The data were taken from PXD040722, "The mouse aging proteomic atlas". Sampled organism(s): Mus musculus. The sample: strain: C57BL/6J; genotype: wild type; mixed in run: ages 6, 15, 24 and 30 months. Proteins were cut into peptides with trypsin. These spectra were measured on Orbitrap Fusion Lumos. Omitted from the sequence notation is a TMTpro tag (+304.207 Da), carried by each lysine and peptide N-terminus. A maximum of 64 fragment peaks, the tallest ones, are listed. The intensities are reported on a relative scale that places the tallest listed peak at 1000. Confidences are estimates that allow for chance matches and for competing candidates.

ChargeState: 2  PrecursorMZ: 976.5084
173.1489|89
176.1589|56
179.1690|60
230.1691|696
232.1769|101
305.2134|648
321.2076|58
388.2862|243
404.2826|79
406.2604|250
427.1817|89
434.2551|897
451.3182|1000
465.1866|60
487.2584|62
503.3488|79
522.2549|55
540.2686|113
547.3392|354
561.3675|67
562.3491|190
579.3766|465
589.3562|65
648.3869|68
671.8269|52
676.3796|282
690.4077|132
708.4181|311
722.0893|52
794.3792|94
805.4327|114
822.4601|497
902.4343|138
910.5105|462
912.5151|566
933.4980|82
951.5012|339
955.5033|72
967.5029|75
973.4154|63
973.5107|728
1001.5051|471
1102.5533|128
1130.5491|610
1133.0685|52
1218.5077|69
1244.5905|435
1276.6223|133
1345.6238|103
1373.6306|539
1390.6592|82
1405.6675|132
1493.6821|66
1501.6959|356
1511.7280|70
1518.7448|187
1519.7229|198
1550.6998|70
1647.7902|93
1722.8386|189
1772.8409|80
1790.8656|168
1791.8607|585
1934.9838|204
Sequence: ELEN[Ammonia-loss]EVENEQK
P(correct): 75%
Lower-ranked matches: anything else 25%
Peaks accounted for: 451.3182 y1, 579.3766 y2, 708.4181 y3, 822.4601 y4, 951.5012 y5, 1276.6223 y8, 1405.6675 y9, 1518.7448 y10, 434.2551 b1, 547.3392 b2, 676.3796 b3, 902.4343 b5, 1001.5051 b6, 1130.5491 b7, 1244.5905 b8, 1373.6306 b9, 1501.6959 b10, 561.3675 y2-H2O, 562.3491 y2-NH3, 690.4077 y3-H2O, 805.4327 y4-NH3, 933.4980 y5-H2O, 406.2604 a1, 648.3869 a3, 973.5107 a6, 1102.5533 a7, 967.5029 p-H2O++, 305.2134 tag ion